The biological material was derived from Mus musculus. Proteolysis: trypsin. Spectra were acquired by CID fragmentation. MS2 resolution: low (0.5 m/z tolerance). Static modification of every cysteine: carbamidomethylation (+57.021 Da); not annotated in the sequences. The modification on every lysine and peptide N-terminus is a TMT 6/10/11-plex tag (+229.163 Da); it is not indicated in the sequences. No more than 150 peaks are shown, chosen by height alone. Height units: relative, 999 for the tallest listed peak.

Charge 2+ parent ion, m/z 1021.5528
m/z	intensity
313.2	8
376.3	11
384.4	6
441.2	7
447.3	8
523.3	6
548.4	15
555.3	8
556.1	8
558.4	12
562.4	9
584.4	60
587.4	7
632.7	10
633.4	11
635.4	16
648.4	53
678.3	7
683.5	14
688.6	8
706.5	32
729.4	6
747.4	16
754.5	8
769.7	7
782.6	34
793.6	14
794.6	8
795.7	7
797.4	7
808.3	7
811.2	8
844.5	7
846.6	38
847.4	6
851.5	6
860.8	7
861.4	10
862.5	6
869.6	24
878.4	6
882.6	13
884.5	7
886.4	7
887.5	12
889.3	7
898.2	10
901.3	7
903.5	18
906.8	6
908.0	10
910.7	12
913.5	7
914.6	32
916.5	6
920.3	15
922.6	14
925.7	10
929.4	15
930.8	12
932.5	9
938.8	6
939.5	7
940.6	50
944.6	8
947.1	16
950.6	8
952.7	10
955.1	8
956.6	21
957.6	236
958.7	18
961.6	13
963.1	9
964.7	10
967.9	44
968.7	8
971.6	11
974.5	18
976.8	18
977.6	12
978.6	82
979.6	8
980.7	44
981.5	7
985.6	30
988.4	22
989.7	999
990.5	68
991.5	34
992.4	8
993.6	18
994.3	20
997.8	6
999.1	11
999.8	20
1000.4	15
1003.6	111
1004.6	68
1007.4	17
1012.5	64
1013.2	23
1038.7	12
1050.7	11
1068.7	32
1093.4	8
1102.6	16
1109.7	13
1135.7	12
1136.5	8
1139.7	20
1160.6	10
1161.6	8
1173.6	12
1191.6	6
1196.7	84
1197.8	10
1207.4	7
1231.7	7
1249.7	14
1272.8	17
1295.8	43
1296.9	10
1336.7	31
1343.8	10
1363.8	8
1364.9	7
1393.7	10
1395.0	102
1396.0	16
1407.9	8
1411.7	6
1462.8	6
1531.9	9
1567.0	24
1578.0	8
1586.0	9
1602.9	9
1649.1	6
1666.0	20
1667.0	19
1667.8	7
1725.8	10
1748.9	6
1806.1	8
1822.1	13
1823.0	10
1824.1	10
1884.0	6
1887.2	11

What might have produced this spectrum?
M[Oxidation]VGDVVGAQAYASTAK - high

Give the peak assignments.
b4: 648.4
y5: 706.5
b6: 846.6
y6: 869.6
y7: 940.6
b8-H2O: 956.6
b8-NH3: 957.6
b8-NH3 isotope: 958.7
p-H2O(2+): 1012.5
y8: 1068.7
y9: 1139.7
y10: 1196.7
y10 isotope: 1197.8
y11: 1295.8
y11 isotope: 1296.9
b11: 1336.7
y12: 1395.0
y12 isotope: 1396.0
y14: 1567.0
y15: 1666.0

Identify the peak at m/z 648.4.
The peak at m/z 648.4 is assigned to b4, which represents the first 4 residues (MVGD), charge 1+.

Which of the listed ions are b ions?
b4, b6 and b11.

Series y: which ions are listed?
y5, y6, y7, y8, y9, y10, y11, y12, y14 and y15.

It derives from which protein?
Interferon-induced transmembrane protein 2 (Ifitm2, Q99J93), residues 88 to 103.